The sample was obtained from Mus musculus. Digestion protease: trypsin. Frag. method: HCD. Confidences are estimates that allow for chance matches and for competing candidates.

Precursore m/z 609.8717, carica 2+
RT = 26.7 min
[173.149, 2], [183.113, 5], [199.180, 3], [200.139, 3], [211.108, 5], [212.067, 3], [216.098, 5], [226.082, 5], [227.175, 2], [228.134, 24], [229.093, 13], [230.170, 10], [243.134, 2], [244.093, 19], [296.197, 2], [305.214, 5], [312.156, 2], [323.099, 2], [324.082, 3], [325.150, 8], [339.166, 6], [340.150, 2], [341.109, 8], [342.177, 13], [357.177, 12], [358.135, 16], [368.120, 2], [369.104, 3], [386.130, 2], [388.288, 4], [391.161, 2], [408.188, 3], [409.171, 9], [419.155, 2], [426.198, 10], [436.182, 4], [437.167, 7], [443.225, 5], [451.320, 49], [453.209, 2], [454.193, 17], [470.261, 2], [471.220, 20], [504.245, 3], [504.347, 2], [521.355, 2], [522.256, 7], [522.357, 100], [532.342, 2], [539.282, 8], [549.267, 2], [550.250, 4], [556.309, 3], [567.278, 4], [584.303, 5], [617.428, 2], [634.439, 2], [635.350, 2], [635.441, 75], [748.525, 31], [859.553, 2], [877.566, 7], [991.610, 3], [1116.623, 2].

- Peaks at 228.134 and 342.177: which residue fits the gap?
  Subtraction gives 114.043, which matches the residue mass of asparagine (N) (114.043).

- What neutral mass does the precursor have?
  (m/z − 1.00728) × 2 = 1217.729 Da.

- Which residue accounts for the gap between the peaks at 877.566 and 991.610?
  The interval measures 114.044 and matches asparagine (N), residue mass 114.043.

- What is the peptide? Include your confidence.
    LNNELLAK[TMTpro] | 99%

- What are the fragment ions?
  m/z 199.180: int LL-CO
m/z 200.139: a2
m/z 211.108: b2-NH3
m/z 216.098: int NE-CO
m/z 226.082: int NE-H2O
m/z 227.175: int LL
m/z 228.134: b2
m/z 229.093: int NN
m/z 243.134: int EL
m/z 244.093: int NE
m/z 305.214: cleaved tag
m/z 325.150: b3-NH3
m/z 339.166: int NEL-H2O
m/z 342.177: b3
m/z 357.177: int NEL
m/z 358.135: int NNE
m/z 443.225: a4
m/z 451.320: y1
m/z 453.209: b4-H2O
m/z 454.193: b4-NH3
m/z 470.261: int NELL
m/z 471.220: b4
m/z 504.347: y2-H2O
m/z 522.357: y2
m/z 556.309: a5
m/z 567.278: b5-NH3
m/z 584.303: b5
m/z 617.428: y3-H2O
m/z 635.441: y3
m/z 748.525: y4
m/z 859.553: y5-H2O
m/z 877.566: y5
m/z 991.610: y6

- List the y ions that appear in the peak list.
  y1, y2, y3, y4, y5 and y6.

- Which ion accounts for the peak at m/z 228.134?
  The ion observed at m/z 228.134 is b2. It represents the first 2 residues (LN), charge 1+.

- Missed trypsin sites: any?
  Missed cleavages: none.